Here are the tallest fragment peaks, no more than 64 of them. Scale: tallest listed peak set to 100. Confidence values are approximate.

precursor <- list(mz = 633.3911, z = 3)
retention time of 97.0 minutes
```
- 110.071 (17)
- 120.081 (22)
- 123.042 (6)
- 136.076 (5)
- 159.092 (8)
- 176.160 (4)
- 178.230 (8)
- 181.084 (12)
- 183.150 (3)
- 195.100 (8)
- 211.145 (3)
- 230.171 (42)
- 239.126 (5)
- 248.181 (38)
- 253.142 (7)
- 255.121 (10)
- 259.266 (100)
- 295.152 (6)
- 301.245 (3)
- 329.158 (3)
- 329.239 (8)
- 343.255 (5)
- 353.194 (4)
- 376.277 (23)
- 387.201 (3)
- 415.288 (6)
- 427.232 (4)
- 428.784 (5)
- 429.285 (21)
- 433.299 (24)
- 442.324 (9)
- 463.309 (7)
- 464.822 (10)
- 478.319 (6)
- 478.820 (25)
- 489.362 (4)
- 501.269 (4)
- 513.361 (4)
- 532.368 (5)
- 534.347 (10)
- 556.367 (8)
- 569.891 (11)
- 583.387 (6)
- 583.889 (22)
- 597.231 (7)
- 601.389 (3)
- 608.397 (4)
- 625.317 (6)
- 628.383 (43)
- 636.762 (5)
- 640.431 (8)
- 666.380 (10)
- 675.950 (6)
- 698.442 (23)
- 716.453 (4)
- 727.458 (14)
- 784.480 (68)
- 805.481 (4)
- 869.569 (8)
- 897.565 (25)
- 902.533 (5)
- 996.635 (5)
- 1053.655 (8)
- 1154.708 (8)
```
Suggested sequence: (tmt)-VLADVGLVGFPS(-h2o)VGK(tmt)
Probability: 90%
Molecular formula: C84[13C]8H150N18[15N]2O22
Monoisotopic mass: 1897.1443 Da
Protein: GTPase Obg (obg, P20964)
Neutral mass: 1897.151 Da
Matched peaks:
* 120.081 = imm F
* 230.171 = intact tag
* 301.245 = a1+
* 329.239 = b1+
* 376.277 = y1+
* 415.288 = y2-H2O+
* 433.299 = y2+
* 442.324 = b2+
* 513.361 = b3+
* 532.368 = y3+
* 601.389 = y4+
* 628.383 = b4+
* 698.442 = y5+
* 727.458 = b5+
* 784.480 = b6+
* 869.569 = a7+
* 897.565 = b7+
* 902.533 = y7+
* 996.635 = b8+
* 1053.655 = b9+

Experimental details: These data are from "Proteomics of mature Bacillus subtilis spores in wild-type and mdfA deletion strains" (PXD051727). Sample organism: Bacillus subtilis PY79. Experimental condition: strain: PY79; material: mature spores; extract: high pH reversed-phase peptide fraction; fraction: 7. Enzymatic digestion was performed using trypsin. For these measurements the instrument was Orbitrap Fusion.